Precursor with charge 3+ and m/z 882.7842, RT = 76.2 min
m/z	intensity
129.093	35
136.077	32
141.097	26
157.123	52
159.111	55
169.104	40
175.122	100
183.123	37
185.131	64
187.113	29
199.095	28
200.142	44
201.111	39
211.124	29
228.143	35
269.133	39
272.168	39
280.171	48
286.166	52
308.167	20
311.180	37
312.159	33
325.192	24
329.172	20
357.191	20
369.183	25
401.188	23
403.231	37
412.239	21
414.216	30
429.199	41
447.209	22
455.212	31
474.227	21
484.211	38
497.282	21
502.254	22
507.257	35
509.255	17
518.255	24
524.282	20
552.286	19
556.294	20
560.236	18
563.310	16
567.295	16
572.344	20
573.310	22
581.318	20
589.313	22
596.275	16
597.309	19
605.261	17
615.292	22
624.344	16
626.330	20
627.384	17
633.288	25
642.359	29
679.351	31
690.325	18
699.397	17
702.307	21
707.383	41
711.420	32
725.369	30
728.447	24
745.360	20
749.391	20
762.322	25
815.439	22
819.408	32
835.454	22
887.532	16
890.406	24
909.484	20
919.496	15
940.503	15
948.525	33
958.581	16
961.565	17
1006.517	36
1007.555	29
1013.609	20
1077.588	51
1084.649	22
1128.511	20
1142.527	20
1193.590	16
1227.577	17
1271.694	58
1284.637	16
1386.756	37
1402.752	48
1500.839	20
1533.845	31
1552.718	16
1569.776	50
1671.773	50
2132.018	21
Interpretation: ERDTMEQVRVPLDELQGYLAQR
How sure: very likely, 90%
Modified residues: none
Calculated mass: 2645.3231 Da
Precursor error: +2.9 ppm
Source protein: Glycine--tRNA ligase (glyQS, Q8NNC6)
Location: 436-457
Taxon: Corynebacterium glutamicum
Observed mass: 2645.331 Da
Marked peaks: 136.077: immonium Y, 175.122: y1, 269.133: b2-NH3, 357.191: y3-NH3, 401.188: b3, 707.383: y6, 762.322: b6, 835.454: y7, 948.525: y8, 1007.555: y17(2+), 1077.588: y9, 1128.511: b9-NH3, 1227.577: b10-NH3, 1402.752: y12, 1569.776: b13

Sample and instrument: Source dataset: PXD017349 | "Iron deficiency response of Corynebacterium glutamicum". The origin of the sample is Corynebacterium glutamicum ATCC 13032. The sample: strain: ATCC 13032; genotype: wild type; material: cells; medium: glucose minimal medium; time: late exponential phase; treatment: regular iron; dose: 36 µM iron. The digest was prepared with trypsin. Source instrument: TripleTOF 6600.